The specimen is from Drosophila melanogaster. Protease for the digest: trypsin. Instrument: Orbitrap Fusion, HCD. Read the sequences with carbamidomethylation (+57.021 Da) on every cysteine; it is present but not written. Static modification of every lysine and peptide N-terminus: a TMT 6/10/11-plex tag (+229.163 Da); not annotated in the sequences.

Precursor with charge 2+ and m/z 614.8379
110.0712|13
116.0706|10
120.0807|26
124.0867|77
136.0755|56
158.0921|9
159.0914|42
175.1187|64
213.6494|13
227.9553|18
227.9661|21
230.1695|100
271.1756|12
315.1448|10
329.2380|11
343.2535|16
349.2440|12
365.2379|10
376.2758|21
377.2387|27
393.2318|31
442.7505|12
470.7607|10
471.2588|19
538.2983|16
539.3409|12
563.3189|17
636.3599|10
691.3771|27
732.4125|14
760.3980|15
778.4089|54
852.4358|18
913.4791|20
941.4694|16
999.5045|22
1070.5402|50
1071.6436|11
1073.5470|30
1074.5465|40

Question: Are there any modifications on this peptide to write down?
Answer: No, none to report.

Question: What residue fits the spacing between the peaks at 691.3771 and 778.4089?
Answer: They sit 87.0318 apart, and that matches serine (S) (residue mass 87.0320).

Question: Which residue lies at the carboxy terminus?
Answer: R (arginine).

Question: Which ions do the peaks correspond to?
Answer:
| m/z | ion |
|---|---|
| 120.08 | F immonium |
| 136.08 | Y immonium |
| 158.09 | y1-NH3 |
| 159.09 | W immonium |
| 175.12 | y1 |
| 230.17 | intact tag |
| 271.18 | y2-NH3 |
| 315.14 | internal-WQ |
| 349.24 | a1 |
| 377.24 | b1 |
| 538.30 | y4 |
| 563.32 | b2 |
| 691.38 | b3 |
| 760.40 | b4-H2O |
| 778.41 | b4 |
| 852.44 | y6 |
| 913.48 | a5 |
| 941.47 | b5 |

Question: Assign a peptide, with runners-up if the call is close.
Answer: FWQSYIR
Match confidence: 99%
Other possibilities: none

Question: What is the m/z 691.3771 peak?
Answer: m/z 691.3771: b3, the first 3 residues (FWQ), charge 1+.

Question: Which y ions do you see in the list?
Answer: y1, y4 and y6.